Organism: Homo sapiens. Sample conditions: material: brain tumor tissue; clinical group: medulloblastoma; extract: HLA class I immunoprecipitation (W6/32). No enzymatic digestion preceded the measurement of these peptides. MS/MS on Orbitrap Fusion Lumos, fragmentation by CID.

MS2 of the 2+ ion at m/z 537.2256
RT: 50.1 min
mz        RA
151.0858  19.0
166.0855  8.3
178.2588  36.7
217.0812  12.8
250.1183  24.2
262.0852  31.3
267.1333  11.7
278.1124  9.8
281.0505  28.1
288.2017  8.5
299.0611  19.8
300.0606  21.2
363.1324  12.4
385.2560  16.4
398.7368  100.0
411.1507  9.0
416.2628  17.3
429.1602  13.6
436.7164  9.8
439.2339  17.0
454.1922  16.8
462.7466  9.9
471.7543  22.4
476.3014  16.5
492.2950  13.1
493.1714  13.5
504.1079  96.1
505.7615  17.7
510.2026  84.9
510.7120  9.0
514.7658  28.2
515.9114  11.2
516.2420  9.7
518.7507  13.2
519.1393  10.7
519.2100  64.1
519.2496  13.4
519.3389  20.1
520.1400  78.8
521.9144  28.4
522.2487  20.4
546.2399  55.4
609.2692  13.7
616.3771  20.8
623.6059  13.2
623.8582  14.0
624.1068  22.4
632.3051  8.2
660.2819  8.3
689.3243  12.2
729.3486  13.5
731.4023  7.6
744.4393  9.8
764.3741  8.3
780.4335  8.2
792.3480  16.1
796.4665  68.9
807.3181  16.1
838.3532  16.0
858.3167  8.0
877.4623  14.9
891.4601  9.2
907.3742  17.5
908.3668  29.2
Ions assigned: 166.09 -> y(1) +F, 267.13 -> y(2) +T, 217.08 -> b(2) +SE, 660.28 -> b(6), 807.32 -> b(7) +M[+15.9949], 908.37 -> b(8) +T
Best hit: SELSDQM[+15.9949]TF (very likely, 90%)
Chemical formula: C44H68N10O19S; Theoretical neutral mass: 1072.4383 Da; Precursor mass error: -1.5 ppm; Intensity explained: 6%; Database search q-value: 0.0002